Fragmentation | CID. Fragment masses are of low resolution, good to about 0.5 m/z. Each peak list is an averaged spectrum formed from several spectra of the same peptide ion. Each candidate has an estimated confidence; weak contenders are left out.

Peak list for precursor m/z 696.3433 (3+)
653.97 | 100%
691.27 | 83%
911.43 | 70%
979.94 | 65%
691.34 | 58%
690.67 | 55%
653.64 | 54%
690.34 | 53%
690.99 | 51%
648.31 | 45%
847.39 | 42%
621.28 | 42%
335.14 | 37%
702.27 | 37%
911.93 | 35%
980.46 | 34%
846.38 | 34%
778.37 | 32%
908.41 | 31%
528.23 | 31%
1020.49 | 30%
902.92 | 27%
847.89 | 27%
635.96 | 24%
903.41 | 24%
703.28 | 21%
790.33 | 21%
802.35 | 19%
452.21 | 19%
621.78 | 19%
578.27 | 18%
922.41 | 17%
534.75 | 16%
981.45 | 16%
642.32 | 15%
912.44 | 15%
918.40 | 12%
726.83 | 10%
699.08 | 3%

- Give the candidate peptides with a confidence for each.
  {"KHQLEESSQIEHDELHK": 0.99}

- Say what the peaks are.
  534.75 (b9(2+)), 653.97 (y16(3+)), 690.67 (precursor-H2O(3+)), 726.83 (y12(2+)), 778.37 (y6), 846.38 (b14(2+)), 847.39 (y14(2+)), 911.43 (y15(2+)), 922.41 (b8-NH3), 979.94 (y16(2+)), 1020.49 (y8)

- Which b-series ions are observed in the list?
  b9 and b14.

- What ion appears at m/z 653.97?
  The annotation at m/z 653.97 is y16(3+), which stands for the last 16 residues (HQLEESSQIEHDELHK), charge 3+.

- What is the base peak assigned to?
  Identity of m/z 653.97: y16(3+) - the last 16 residues (HQLEESSQIEHDELHK), charge 3+.